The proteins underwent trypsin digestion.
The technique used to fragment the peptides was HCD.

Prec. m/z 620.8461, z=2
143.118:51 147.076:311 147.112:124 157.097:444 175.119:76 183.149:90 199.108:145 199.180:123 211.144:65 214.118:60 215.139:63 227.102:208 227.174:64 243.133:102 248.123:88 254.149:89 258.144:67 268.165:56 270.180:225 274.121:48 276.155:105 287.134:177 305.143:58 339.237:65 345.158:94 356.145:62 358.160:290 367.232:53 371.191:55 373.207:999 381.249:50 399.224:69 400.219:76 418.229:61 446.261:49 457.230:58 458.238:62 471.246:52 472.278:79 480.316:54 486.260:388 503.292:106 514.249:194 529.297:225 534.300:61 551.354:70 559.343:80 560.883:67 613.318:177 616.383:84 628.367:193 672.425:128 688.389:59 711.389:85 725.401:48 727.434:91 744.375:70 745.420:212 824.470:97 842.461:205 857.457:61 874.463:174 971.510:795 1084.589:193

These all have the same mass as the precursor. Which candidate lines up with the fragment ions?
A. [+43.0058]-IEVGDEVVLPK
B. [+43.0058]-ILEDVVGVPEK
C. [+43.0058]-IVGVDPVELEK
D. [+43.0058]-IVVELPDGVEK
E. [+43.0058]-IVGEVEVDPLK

Which one? B, [+43.0058]-ILEDVVGVPEK. Tally of matched b and y ions: 3 for A, 16 for B, 4 for C, 4 for D and 4 for E.

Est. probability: 90%
Peak labels:
y1	147.112
b1	157.097
internal PE-28	199.108
internal LE-28	215.139
internal PE	227.102
internal LE	243.133
internal GVP	254.149
y2-18	258.144
b2	270.180
y2	276.155
internal LED	358.160
internal DVVG	371.191
y3	373.207
b3	399.224
internal LEDV	457.230
y4	472.278
y9^2	486.260
b4	514.249
y5	529.297
b5	613.318
y6	628.367
y7	727.434
y8	842.461
y9	971.510
y10	1084.589